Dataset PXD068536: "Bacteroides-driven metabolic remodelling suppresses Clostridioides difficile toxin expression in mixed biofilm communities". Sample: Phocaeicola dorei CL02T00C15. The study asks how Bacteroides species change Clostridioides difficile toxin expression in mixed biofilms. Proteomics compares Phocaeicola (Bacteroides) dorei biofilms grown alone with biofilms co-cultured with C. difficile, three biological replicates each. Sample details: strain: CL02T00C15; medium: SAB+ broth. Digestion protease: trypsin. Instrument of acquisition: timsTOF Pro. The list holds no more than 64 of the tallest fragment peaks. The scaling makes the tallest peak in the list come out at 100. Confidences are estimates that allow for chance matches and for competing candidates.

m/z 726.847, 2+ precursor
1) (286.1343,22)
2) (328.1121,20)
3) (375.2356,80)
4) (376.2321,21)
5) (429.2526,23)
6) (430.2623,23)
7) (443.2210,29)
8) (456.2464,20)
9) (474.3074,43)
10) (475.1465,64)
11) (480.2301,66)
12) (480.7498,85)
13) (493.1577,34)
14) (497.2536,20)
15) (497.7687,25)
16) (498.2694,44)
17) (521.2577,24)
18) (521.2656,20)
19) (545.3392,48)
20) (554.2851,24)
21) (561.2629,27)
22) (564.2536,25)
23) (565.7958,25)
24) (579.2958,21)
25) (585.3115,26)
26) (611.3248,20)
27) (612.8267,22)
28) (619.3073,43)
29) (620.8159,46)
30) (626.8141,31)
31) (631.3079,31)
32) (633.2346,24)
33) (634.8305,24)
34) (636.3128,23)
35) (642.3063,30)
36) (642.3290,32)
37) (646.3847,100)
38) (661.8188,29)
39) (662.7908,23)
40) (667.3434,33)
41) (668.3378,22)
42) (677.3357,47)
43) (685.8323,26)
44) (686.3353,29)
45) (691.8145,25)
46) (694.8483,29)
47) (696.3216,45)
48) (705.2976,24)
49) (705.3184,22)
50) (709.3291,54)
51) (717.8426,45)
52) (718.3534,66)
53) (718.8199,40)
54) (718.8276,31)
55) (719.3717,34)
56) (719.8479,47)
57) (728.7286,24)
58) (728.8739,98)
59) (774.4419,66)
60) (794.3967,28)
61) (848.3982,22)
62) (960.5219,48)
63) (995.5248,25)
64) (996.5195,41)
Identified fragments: [(375.24, "y_3"), (474.31, "y_4"), (545.34, "y_5"), (646.38, "y_6"), (774.44, "y_7"), (960.52, "y_8"), (554.29, "y_9++"), (493.16, "b_4"), (328.11, "b_3-H2O"), (475.15, "b_4-H2O"), (717.84, "precursor-H2O++")]
Hits:
#1 ESEM[Oxidation]WQTAVTVR, 99%
Modifications: oxidation on M4
Molecular formula: C61H97N17O22S
Calculated monoisotopic mass: 1451.6715 Da
Matched intensity: 25%
Bond coverage: 7 of 11
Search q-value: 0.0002
Organism: Phocaeicola dorei